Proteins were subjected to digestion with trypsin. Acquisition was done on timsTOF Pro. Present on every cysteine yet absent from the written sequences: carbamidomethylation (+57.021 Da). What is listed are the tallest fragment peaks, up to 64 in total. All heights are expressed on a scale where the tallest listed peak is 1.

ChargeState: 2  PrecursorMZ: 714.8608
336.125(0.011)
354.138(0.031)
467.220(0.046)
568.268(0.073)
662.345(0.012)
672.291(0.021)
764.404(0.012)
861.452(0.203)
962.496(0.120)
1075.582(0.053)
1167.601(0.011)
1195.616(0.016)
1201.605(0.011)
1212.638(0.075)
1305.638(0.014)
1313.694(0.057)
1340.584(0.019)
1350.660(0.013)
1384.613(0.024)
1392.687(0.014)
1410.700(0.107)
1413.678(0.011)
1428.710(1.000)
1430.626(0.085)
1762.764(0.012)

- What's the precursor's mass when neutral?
  The value is 1427.707 Da, the product of (m/z − 1.00728) and 2.

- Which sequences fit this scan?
  #1 DTHLTPQNIFSR, secure

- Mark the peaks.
  336.13 is b3-H2O, 354.14 is b3, 467.22 is b4, 568.27 is b5, 764.40 is y6, 861.45 is y7, 962.50 is y8, 1075.58 is y9, 1195.62 is y10-NH3, 1212.64 is y10, 1313.69 is y11, 1428.71 is precursor